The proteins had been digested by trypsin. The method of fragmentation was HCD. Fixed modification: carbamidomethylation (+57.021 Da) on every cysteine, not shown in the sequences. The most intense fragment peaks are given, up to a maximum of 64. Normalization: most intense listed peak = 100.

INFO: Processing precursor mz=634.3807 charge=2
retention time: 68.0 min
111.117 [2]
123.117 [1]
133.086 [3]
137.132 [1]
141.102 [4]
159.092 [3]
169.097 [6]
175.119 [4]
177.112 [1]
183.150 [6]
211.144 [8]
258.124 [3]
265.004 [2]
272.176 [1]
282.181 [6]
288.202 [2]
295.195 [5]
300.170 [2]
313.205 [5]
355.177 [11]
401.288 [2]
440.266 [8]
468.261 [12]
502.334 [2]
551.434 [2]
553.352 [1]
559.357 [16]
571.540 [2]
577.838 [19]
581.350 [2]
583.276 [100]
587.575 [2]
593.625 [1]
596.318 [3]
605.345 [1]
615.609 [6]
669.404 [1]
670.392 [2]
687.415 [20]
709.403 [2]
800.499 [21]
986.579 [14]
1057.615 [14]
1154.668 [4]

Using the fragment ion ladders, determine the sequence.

For precursor m/z 634.3807 and charge 2+: neutral mass 1266.747 Da.

The y-ion series, read from the C-terminus, with a start of 19.018 (water plus a proton):
y1 175.119: +156.101 = R
y2 288.202: +113.083 = L/I
y3 401.288: +113.086 = L/I
y4 502.334: +101.046 = T
y5 559.357: +57.023 = G
y6 687.415: +128.058 = Q
y7 800.499: +113.084 = L/I
y8 986.579: +186.080 = W
y9 1057.615: +71.036 = A
y10 1154.668: +97.053 = P
Interval from the last y ion to the full peptide (MH+): 113.09 = L/I

The b ions, taken from the N-terminus, build up from a proton (1.007):
b2 211.144: +210.137 = possibly L/I + P (order not shown)
b3 282.181: +71.037 = A
b4 468.261: +186.080 = W
b5 581.350: +113.089 = L/I
b6 709.403: +128.053 = Q

So the match is IPAWLQGTLLR, and its mass works out to 1266.745 Da. The mass differences alone cannot distinguish L from I.

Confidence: very high
Peak assignments: [(800.50, "y(7)"), (687.42, "y(6)"), (577.84, "y(10)²⁺"), (559.36, "y(5)"), (1057.62, "y(9)"), (986.58, "y(8)"), (468.26, "b(4)"), (355.18, "internal-PAW"), (211.14, "b(2)"), (440.27, "a(4)"), (183.15, "a(2)"), (169.10, "internal-PA"), (282.18, "b(3)"), (1154.67, "y(10)"), (175.12, "y(1)"), (141.10, "internal-PA-CO"), (159.09, "imm W"), (258.12, "internal-AW"), (596.32, "internal-PAWLQ"), (670.39, "y(6)-NH3"), (581.35, "b(5)"), (401.29, "y(3)"), (502.33, "y(4)"), (300.17, "internal-WL"), (288.20, "y(2)"), (709.40, "b(6)"), (553.35, "a(5)"), (272.18, "internal-WL-CO"), (669.40, "y(6)-H2O")]